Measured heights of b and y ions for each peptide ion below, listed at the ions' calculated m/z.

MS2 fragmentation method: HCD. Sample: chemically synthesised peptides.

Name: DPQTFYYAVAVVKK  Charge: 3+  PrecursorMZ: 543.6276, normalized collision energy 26
147.113 12 y1+
213.087 22 b2+
237.176 3 y4++
272.694 16 y5++
275.208 12 y2+
322.229 28 y6++
341.146 12 b3+
357.747 18 y7++
374.276 18 y3+
439.279 18 y8++
442.193 10 b4+
473.345 36 y4+
520.811 30 y9++
544.382 100 y5+
589.262 10 b5+
594.345 31 y10++
643.450 45 y6+
644.869 62 y11++
708.898 33 y12++
714.487 36 y7+
752.325 32 b6+
757.424 3 y13++
877.551 13 y8+
915.388 19 b7+
986.425 26 b8+
1040.614 5 y9+
1085.494 3 b9+
1156.531 1 b10+
1187.682 1 y10+
1255.599 1 b11+

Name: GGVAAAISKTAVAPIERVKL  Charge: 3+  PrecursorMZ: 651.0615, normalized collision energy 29
115.050 1 b2+
132.102 5 y1+
214.119 44 b3+
260.197 5 y2+
285.156 23 b4+
356.193 17 b5+
359.265 1 y3+
378.224 1 b9++
379.250 1 y6++
427.230 20 b6+
427.777 74 y7++
428.748 3 b10++
463.295 22 y8++
464.267 6 b11++
512.829 2 y9++
513.801 4 b12++
515.366 4 y4+
540.314 11 b7+
548.348 1 y10++
549.319 2 b13++
598.872 2 y11++
627.346 3 b8+
644.409 13 y5+
654.388 1 b15++
662.919 5 y12++
706.435 19 y13++
755.441 3 b9+
757.493 11 y6+
762.977 19 y14++
796.960 1 b17++
798.496 33 y15++
834.014 40 y16++
846.494 1 b18++
854.546 100 y7+
869.533 34 y17++
910.541 5 b19++
919.067 1 y18++
925.583 29 y8+
927.526 19 b11+
1024.651 11 y9+
1026.594 9 b12+
1095.688 7 y10+
1097.631 8 b13+
1196.736 11 y11+
1324.831 1 y12+
1411.863 1 y13+

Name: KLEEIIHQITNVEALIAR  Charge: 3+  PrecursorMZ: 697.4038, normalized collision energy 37
175.119 33 y1+
242.186 11 b2+
246.156 12 y2+
359.240 10 y3+
371.229 4 b3+
432.253 32 b7++
472.324 15 y4+
496.282 48 b8++
500.271 6 b4+
543.361 54 y5+
552.824 7 b9++
603.348 6 b10++
613.356 15 b5+
614.356 5 y11++
660.370 7 b11++
672.404 65 y6+
682.886 15 y12++
709.904 3 b12++
726.440 32 b6+
771.472 28 y7+
863.499 48 b7+
866.486 2 b15++
885.515 47 y8+
925.013 5 y16++
981.555 6 y17++
986.563 100 y9+
991.557 10 b8+
1099.647 55 y10+
1104.641 3 b9+
1227.706 34 y11+
1364.765 18 y12+
1477.849 5 y13+

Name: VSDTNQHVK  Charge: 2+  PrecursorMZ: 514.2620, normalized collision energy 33
147.113 45 y1+
187.108 20 b2+
363.698 11 y6++
383.240 16 y3+
421.212 15 y7++
464.728 43 y8++
625.342 19 y5+
726.389 23 y6+
782.343 20 b7+
841.416 54 y7+
928.448 100 y8+

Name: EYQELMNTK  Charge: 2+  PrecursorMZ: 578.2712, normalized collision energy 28
147.113 10 y1+
248.160 22 y2+
293.113 10 b2+
303.668 4 y5++
362.203 52 y3+
421.172 7 b3+
432.218 12 y7++
493.244 86 y4+
513.750 6 y8++
550.214 4 b4+
606.328 78 y5+
663.298 1 b5+
735.371 100 y6+
863.429 51 y7+
1026.492 1 y8+

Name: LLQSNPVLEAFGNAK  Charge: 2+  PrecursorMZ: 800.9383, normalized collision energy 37
147.113 14 y1+
218.150 21 y2+
227.175 49 b2+
332.193 20 y3+
355.234 27 b3+
389.214 97 y4+
442.266 6 b4+
523.287 10 y10++
536.283 82 y5+
556.309 2 b5+
607.320 88 y6+
736.362 55 y7+
849.446 63 y8+
948.515 16 y9+
1045.568 100 y10+
1159.611 13 y11+
1246.643 17 y12+
1374.701 2 y13+